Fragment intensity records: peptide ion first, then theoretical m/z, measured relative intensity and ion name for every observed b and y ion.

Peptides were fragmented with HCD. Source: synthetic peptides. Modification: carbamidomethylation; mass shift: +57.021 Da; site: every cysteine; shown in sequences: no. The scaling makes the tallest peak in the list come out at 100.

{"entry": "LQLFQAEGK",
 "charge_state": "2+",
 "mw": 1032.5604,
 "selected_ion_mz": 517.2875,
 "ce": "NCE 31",
 "peakList": {"147.113": [54, "y1"],"204.134": [18, "y2"],"242.150": [80, "b2"],"333.177": [15, "y3"],"404.214": [25, "y4"],"532.273": [19, "y5"],"679.341": [44, "y6"],"792.425": [100, "y7"],"920.484": [12, "y8"]}}

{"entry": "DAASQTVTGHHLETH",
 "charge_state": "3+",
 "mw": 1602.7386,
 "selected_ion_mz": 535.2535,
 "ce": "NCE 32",
 "peakList": {"156.077": [56, "y1"],"187.071": [100, "b2"],"257.124": [31, "y2"],"258.108": [28, "b3"],"318.659": [4, "y5^2"],"345.140": [8, "b4"],"386.167": [8, "y3"],"387.188": [5, "y6^2"],"415.699": [6, "y7^2"],"466.223": [26, "y8^2"],"473.199": [1, "b5"],"499.251": [11, "y4"],"515.757": [18, "y9^2"],"566.281": [42, "y10^2"],"630.310": [10, "y11^2"],"636.310": [19, "y5"],"673.826": [51, "y12^2"],"674.318": [29, "b13^2"],"709.345": [32, "y13^2"],"744.863": [1, "y14^2"],"773.369": [6, "y6"],"830.390": [16, "y7"],"831.384": [5, "b9"],"931.438": [29, "y8"],"1030.506": [10, "y9"],"1131.554": [9, "y10"]}}

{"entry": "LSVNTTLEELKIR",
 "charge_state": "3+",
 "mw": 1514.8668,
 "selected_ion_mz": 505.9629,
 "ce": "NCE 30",
 "peakList": {"175.119": [25, "y1"],"201.123": [58, "b2"],"288.203": [10, "y2"],"416.298": [11, "y3"],"450.779": [11, "y7^2"],"501.303": [31, "y8^2"],"529.382": [13, "y4"],"551.827": [32, "y9^2"],"608.848": [95, "y10^2"],"658.383": [100, "y11^2"],"701.899": [100, "y12^2"],"787.467": [36, "y6"],"900.551": [24, "y7"],"1001.599": [21, "y8"],"1102.647": [15, "y9"]}}

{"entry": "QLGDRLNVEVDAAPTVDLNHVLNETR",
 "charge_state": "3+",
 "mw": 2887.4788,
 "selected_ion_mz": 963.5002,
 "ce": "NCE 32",
 "peakList": {"175.119": [68, "y1"],"242.150": [17, "b2"],"276.167": [40, "y2"],"414.198": [8, "b4"],"434.735": [19, "y7^2"],"513.272": [27, "b9^2"],"519.252": [22, "y4"],"548.299": [10, "y9^2"],"605.812": [13, "y10^2"],"620.320": [69, "b11^2"],"632.336": [46, "y5"],"655.347": [18, "y11^2"],"655.839": [29, "b12^2"],"691.357": [9, "b13^2"],"731.405": [33, "y6"],"754.397": [100, "y13^2"],"789.915": [19, "y14^2"],"790.407": [10, "b15^2"],"797.426": [12, "b7"],"825.434": [10, "y15^2"],"868.464": [41, "y7"],"896.495": [12, "b8"],"897.455": [12, "b17^2"],"932.482": [19, "y17^2"],"982.506": [38, "y8"],"1025.537": [20, "b9"],"1095.591": [17, "y9"],"1124.606": [13, "b10"],"1210.617": [39, "y10"],"1239.633": [26, "b11"],"1242.646": [11, "b23^2"],"1309.686": [16, "y11"],"1310.670": [24, "b12"],"1381.707": [73, "b13"],"1410.734": [16, "y12"],"1507.786": [68, "y13"]}}

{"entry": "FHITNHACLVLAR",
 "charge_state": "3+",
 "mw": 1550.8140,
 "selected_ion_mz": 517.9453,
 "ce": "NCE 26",
 "peakList": {"175.119": [6, "y1"],"246.156": [2, "y2"],"285.135": [49, "b2"],"359.240": [7, "y3"],"375.688": [19, "b6^2"],"398.219": [11, "b3"],"411.206": [11, "b7^2"],"458.309": [11, "y4"],"470.263": [9, "y8^2"],"491.222": [7, "b8^2"],"499.266": [1, "b4"],"527.285": [8, "y9^2"],"547.764": [3, "b9^2"],"571.393": [12, "y5"],"577.809": [26, "y10^2"],"613.309": [3, "b5"],"634.351": [100, "y11^2"],"702.880": [6, "y12^2"],"731.423": [33, "y6"],"750.368": [1, "b6"],"802.460": [17, "y7"],"939.519": [3, "y8"],"1053.562": [1, "y9"],"1094.520": [1, "b9"]}}

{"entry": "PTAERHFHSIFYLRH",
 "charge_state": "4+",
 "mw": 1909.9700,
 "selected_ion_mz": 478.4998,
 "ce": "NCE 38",
 "peakList": {"156.077": [100, "y1"],"199.108": [4, "b2"],"294.666": [3, "y4^2"],"312.178": [6, "y2"],"326.163": [6, "b8^3"],"346.677": [3, "b6^2"],"355.174": [5, "b9^3"],"420.212": [5, "b7^2"],"425.262": [21, "y3"],"468.259": [2, "y7^2"],"488.741": [17, "b8^2"],"532.257": [16, "b9^2"],"555.289": [3, "b5"],"588.325": [32, "y4"],"605.313": [3, "y14^3"],"692.347": [7, "b6"],"735.394": [33, "y5"],"821.423": [2, "y12^2"],"839.416": [11, "b7"],"848.478": [6, "y6"],"935.510": [11, "y7"]}}

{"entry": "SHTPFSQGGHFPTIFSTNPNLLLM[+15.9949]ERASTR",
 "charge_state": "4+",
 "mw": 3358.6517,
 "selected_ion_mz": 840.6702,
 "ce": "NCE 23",
 "peakList": {"175.119": [6, "y1"],"225.098": [100, "b2"],"326.146": [84, "b3"],"518.733": [20, "b10^2"],"570.267": [8, "b5"],"592.268": [49, "b11^2"],"691.318": [7, "b13^2"],"708.885": [8, "y12^2"],"726.384": [29, "y19^3"],"747.860": [10, "b14^2"],"765.906": [6, "y13^2"],"775.407": [17, "y20^3"],"794.394": [4, "b22^3"],"816.430": [13, "y14^2"],"859.946": [13, "y15^2"],"930.805": [8, "y25^3"],"933.481": [24, "y16^2"],"972.455": [5, "b18^2"],"990.023": [8, "y17^2"],"1012.178": [61, "y27^3"],"1036.459": [8, "b10"],"1045.861": [26, "y28^3"],"1089.073": [63, "y19^2"],"1183.528": [8, "b11"]}}

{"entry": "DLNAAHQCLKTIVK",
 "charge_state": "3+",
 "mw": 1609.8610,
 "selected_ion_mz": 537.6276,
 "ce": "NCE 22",
 "peakList": {"147.113": [6, "y1"],"229.118": [18, "b2"],"246.181": [1, "y2"],"343.161": [7, "b3"],"414.198": [4, "b4"],"495.294": [2, "y8^2"],"563.824": [11, "y9^2"],"588.408": [1, "y5"],"599.342": [21, "y10^2"],"622.294": [1, "b6"],"626.809": [1, "b11^2"],"634.861": [27, "y11^2"],"691.882": [100, "y12^2"],"732.885": [6, "b13^2"]}}

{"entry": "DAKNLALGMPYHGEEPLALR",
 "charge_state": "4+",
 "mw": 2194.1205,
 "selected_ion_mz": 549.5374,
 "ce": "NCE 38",
 "peakList": {"175.119": [28, "y1"],"187.071": [3, "b2"],"315.166": [12, "b3"],"359.240": [10, "y3"],"429.209": [18, "b4"],"472.324": [4, "y4"],"511.275": [73, "y9^2"],"542.293": [39, "b5"],"569.377": [39, "y5"],"592.807": [5, "y10^2"],"613.330": [28, "b6"],"641.333": [31, "y11^2"],"698.420": [14, "y6"],"706.853": [4, "y12^2"],"735.364": [5, "y13^2"],"783.436": [4, "b8"],"827.462": [19, "y7"],"884.484": [100, "y8"],"1021.543": [30, "y9"],"1184.606": [12, "y10"],"1281.659": [10, "y11"]}}

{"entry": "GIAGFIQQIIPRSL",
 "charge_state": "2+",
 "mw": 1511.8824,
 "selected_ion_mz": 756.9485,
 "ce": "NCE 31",
 "peakList": {"132.102": [4, "y1"],"171.113": [6, "b2"],"242.150": [8, "b3"],"299.171": [7, "b4"],"375.235": [4, "y3"],"446.240": [14, "b5"],"472.288": [100, "y4"],"477.790": [2, "y8^2"],"559.324": [7, "b6"],"585.372": [29, "y5"],"687.382": [6, "b7"],"698.456": [17, "y6"],"728.438": [3, "y13^2"],"815.441": [5, "b8"],"826.515": [21, "y7"],"928.525": [8, "b9"],"954.573": [38, "y8"],"1041.609": [5, "b10"],"1067.657": [22, "y9"],"1214.726": [5, "y10"],"1271.747": [9, "y11"],"1342.784": [6, "y12"]}}

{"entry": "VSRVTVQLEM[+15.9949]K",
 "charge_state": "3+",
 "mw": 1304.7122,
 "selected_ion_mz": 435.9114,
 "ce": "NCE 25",
 "peakList": {"147.113": [9, "y1"],"172.108": [1, "b3^2"],"187.108": [3, "b2"],"221.642": [1, "b4^2"],"268.641": [8, "y4^2"],"272.166": [18, "b5^2"],"294.148": [29, "y2"],"321.700": [9, "b6^2"],"332.670": [10, "y5^2"],"343.209": [7, "b3"],"382.205": [4, "y6^2"],"385.730": [16, "b7^2"],"423.191": [23, "y3"],"442.272": [10, "b8^2"],"442.277": [10, "b4"],"536.275": [88, "y4"],"543.325": [100, "b5"],"560.313": [9, "y9^2"],"603.829": [87, "y10^2"],"642.393": [70, "b6"],"664.333": [55, "y5"],"763.402": [6, "y6"],"770.452": [21, "b7"],"864.450": [1, "y7"],"883.536": [1, "b8"]}}

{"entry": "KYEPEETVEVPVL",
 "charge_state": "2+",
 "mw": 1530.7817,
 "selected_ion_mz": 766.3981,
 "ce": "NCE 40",
 "peakList": {"132.102": [6, "y1"],"231.170": [40, "y2"],"292.166": [6, "b2"],"328.223": [100, "y3"],"421.208": [33, "b3"],"427.292": [3, "y4"],"518.261": [3, "b4"],"647.304": [13, "b5"],"776.346": [15, "b6"],"877.394": [24, "b7"],"976.462": [20, "b8"],"1105.505": [36, "b9"],"1204.573": [8, "b10"]}}

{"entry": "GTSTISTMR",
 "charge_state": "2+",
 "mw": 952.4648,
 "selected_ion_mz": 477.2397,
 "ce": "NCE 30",
 "peakList": {"159.076": [21, "b2"],"175.119": [11, "y1"],"304.165": [3, "y5^2"],"306.159": [3, "y2"],"347.156": [3, "b4"],"398.205": [1, "y7^2"],"407.207": [12, "y3"],"494.239": [100, "y4"],"607.323": [79, "y5"],"708.371": [29, "y6"],"795.403": [45, "y7"]}}

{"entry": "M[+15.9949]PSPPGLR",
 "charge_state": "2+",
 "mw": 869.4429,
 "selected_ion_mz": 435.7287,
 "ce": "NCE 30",
 "peakList": {"175.119": [18, "y1"],"245.095": [44, "b2"],"270.169": [26, "y5^2"],"288.203": [2, "y2"],"313.685": [1, "y6^2"],"332.127": [10, "b3"],"345.224": [18, "y3"],"362.211": [9, "y7^2"],"442.277": [60, "y4"],"539.330": [100, "y5"],"626.362": [45, "y6"],"723.415": [34, "y7"]}}